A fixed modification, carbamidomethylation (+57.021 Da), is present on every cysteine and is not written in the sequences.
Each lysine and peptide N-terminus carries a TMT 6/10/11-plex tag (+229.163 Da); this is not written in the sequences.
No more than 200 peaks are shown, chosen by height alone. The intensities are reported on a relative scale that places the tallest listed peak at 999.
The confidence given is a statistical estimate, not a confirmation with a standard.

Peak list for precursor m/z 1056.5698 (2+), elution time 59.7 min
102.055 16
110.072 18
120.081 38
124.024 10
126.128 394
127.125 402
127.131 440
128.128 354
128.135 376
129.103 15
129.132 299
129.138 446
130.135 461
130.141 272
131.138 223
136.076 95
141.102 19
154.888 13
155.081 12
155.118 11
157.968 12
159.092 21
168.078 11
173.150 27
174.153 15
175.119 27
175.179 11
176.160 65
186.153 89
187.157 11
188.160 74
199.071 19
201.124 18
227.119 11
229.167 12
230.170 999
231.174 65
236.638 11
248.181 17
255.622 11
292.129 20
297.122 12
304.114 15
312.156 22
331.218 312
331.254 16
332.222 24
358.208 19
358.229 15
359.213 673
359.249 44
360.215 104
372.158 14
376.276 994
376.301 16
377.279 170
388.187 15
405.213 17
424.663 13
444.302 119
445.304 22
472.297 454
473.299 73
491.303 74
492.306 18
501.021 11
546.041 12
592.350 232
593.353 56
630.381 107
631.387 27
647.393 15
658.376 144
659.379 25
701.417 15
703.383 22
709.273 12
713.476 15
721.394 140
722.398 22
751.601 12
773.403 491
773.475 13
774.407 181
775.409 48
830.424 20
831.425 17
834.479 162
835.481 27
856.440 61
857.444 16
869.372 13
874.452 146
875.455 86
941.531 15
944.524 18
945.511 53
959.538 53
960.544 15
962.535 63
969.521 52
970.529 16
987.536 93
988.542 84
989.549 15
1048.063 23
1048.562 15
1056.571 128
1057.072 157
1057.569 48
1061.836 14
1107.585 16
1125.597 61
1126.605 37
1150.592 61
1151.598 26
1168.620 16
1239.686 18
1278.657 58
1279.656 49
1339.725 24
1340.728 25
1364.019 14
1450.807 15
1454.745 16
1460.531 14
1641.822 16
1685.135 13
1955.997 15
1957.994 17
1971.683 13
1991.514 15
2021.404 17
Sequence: ELWDTLYQLETDK
Confidence in the match: 99%
Modified residues: only the fixed ones
Formula: C91[13C]8H152N18[15N]2O30
Precursor mass error: +2.8 ppm
Intensity explained: 91%
Bond coverage: 12 of 12
Species: Mus musculus
Neutral mass: 2111.125 Da
What each peak is: imm E = 102.055; tag reporter = 126.128; tag reporter = 127.125; tag reporter = 127.131; tag reporter = 128.128; tag reporter = 128.135; tag reporter = 129.132; tag reporter = 129.138; tag reporter = 130.135; tag reporter = 130.141; tag reporter = 131.138; imm Y = 136.076; imm W = 159.092; cleaved tag = 230.170; cleaved tag+i = 231.174; internal YQ = 292.129; a1 = 331.218; a1+i = 332.222; b1 = 359.213; y1-NH3 = 359.249; b1+i = 360.215; y1 = 376.276; y1+i = 377.279; internal LYQ = 405.213; a2 = 444.302; a2+i = 445.304; b2 = 472.297; b2+i = 473.299; y2 = 491.303; y2+i = 492.306; y3 = 592.350; y3+i = 593.353; a3 = 630.381; a3+i = 631.387; b3 = 658.376; b3+i = 659.379; y4-H2O = 703.383; y4 = 721.394; y4+i = 722.398; b4 = 773.403; b4+i = 774.407; b4+2i = 775.409; y5 = 834.479; y5+i = 835.481; b5-H2O = 856.440; b5-H2O+i = 857.444; b5 = 874.452; b5+i = 875.455; y6-H2O = 944.524; y6-NH3 = 945.511; a6 = 959.538; a6+i = 960.544; y6 = 962.535; b6-H2O = 969.521; b6-H2O+i = 970.529; b6 = 987.536; b6+i = 988.542; b6+2i = 989.549; p-NH3^2 = 1048.063; p-NH3^2+i = 1048.562; p^2 = 1056.571; p^2+i = 1057.072; p^2+2i = 1057.569; y7-H2O = 1107.585; y7 = 1125.597; y7+i = 1126.605; b7 = 1150.592; b7+i = 1151.598; b8 = 1278.657; b8+i = 1279.656; y9 = 1339.725; y9+i = 1340.728; y10 = 1454.745

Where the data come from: In terms of species, the sample is from Mus musculus. Sample conditions: strain: C57BL/6 background; material: tibialis anterior muscle; health: mixed: healthy and Duchenne muscular dystrophy models; time: 80 weeks of age; multiplexed genotypes: wild type, mdx, mdx52 (3 mice each); fraction: IEF fraction 12. Proteolytic enzyme: trypsin. Note that the data were acquired on Q Exactive with HCD fragmentation.